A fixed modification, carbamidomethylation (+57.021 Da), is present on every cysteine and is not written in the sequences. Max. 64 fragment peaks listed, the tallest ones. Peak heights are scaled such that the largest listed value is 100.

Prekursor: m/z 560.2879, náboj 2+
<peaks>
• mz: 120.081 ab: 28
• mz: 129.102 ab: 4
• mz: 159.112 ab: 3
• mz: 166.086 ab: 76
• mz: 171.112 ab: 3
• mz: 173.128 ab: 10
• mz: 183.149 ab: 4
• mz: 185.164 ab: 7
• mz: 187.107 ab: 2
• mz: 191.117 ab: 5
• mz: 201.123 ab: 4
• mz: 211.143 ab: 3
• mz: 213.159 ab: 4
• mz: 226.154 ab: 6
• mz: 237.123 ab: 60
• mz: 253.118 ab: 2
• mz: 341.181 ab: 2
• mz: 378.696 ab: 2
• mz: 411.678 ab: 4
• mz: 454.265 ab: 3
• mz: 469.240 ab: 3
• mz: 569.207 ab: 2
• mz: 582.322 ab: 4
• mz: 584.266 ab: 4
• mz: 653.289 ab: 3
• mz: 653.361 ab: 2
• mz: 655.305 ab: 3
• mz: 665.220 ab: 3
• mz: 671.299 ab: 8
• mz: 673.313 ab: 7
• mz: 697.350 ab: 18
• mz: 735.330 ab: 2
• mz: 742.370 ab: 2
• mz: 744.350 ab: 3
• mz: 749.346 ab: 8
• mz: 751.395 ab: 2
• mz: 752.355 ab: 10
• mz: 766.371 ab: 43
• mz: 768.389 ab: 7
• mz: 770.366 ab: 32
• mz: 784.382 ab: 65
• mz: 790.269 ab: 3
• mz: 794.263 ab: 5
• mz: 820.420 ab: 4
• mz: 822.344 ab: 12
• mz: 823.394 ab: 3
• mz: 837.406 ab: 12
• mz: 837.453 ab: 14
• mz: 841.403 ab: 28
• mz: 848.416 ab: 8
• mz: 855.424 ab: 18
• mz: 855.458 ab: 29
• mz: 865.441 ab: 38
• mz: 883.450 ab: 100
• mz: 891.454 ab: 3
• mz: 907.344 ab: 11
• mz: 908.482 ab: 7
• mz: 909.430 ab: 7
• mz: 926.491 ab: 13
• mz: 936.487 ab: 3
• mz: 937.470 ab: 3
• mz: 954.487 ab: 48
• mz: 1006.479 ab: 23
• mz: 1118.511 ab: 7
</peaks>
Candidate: LPKDQDSVAF, probability 99%
Precursor error: +0.4 ppm | Share of listed intensity explained: 69% | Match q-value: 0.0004 | Residues the ladder does not order: K3-D4
Peaks accounted for: 883.450 b8, 166.086 y1, 784.382 b7, 237.123 y2, 954.487 b9, 766.371 b7-H2O, 865.441 b8-H2O, 855.458 a8, 120.081 imm. F, 1006.479 y9, 697.350 b6, 926.491 a9, 671.299 int PKDQDS, 909.430 y8, 226.154 int PK, 183.149 a2, 584.266 int PKDQD, 582.322 b5, 454.265 b4, 159.112 int SV-CO, 469.240 int PKDQ, 171.112 int VA, 211.143 b2, 187.107 int SV, 341.181 int PKD

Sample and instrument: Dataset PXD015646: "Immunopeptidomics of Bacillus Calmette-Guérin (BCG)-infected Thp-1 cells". PMA-differentiated THP-1 cells infected with BCG-GFP; lysis, immunoprecipitation with W6/32 (HLA class I), acid elution, RP-HPLC cleanup into two pooled fractions (odd/even); nanoLC-MS/MS on Orbitrap Fusion Lumos, HCD, searched with no enzyme specificity. Protease: none. Mass spectrometer: Orbitrap Fusion Lumos.